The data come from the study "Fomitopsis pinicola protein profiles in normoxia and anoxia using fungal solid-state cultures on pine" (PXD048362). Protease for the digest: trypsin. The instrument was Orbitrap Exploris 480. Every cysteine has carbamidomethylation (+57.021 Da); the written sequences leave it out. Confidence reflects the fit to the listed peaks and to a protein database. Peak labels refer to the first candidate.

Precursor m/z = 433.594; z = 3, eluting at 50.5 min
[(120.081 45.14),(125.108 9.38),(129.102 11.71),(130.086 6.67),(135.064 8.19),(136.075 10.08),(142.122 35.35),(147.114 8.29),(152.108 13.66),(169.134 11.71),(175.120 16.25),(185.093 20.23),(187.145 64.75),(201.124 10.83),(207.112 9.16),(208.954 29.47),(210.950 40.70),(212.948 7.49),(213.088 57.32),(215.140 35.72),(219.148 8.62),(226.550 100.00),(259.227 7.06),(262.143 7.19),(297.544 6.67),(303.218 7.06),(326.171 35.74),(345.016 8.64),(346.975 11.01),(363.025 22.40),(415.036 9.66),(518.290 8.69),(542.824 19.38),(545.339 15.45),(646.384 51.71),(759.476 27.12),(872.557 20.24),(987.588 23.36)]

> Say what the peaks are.
ion	m/z
y1+ +K	147.114
y2+ +R	303.218
y2++	152.108
y4+ +IE	545.339
y5+ +T	646.384
y6+ +L	759.476
y7+ +L	872.557
y8+ +D	987.588
y9++ +P	542.824
b2+ +LT	215.140
y1-H2O+	129.102
y1-NH3+	130.086
a2+	187.145
PDL internal	326.171

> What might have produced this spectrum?
LTPDLLTIERK (very strong, 99%)

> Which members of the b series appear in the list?
b2.

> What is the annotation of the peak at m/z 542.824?
m/z: 542.824 | Ion: y9++ | Description: the last 9 residues (PDLLTIERK), charge 2+

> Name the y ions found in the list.
y1, y2, y4, y5, y6, y7, y8 and y9.